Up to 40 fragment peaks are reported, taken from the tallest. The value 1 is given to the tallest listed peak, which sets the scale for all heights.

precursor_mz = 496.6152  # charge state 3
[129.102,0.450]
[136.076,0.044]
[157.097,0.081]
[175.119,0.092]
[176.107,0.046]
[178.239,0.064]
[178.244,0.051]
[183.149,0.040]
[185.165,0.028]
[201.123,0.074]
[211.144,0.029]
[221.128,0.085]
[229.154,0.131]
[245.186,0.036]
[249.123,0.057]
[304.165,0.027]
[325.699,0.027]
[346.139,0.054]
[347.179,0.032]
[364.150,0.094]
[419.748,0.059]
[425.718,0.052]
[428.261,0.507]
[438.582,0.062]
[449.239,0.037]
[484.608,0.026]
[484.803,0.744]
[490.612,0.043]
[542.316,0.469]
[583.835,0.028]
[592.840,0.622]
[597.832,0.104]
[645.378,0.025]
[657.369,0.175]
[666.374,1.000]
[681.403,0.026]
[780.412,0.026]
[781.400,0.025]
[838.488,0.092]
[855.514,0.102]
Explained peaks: 175.12 is y(1); 645.38 is y(5); 855.51 is y(7); 428.26 is y(7) 2+; 484.80 is y(8) 2+; 542.32 is y(9) 2+; 592.84 is y(10) 2+; 666.37 is y(11) 2+; 157.10 is b(2); 304.17 is b(3); 657.37 is b(12) 2+; 838.49 is y(7)-NH3; 419.75 is y(7)-NH3 2+; 583.84 is y(10)-H2O 2+; 129.10 is a(2); 490.61 is parent-H2O 3+; 183.15 is int IP-CO; 201.12 is int IS; 211.14 is int IP; 221.13 is int FT-CO; 249.12 is int FT; 346.14 is int FTD-H2O; 364.15 is int FTD; 681.40 is int PISNIR
Possible peptides:
- GVFTDIPISNIRR	confident, 99%
Modified residues: none; Error: -1.2 ppm; Backbone bonds with an ion: 7 of 12; Source protein: Dihydrolipoyllysine-residue acetyltransferase component of pyruvate dehydrogenase complex, mitochondrial (DLAT, P10515); Protein's organism: Homo sapiens; Measured neutral mass: 1486.824 Da; Cleavage: one end was not made by the enzyme

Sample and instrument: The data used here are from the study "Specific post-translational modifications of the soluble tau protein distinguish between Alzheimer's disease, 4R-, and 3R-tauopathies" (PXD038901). Material from Homo sapiens was analysed. Sarkosyl fractionation of cortex; soluble tau immunoprecipitated (HJ8.7), insoluble pellet urea-solubilised; trypsin digestion; nanoLC C18, Orbitrap Fusion Lumos, DDA HCD for PTMs and SureQuant PRM with AQUA peptides for isoforms. Experimental condition: material: post mortem brain cortex. The peptides result from digestion with trypsin. Data were collected with HCD fragmentation on Orbitrap Fusion Lumos.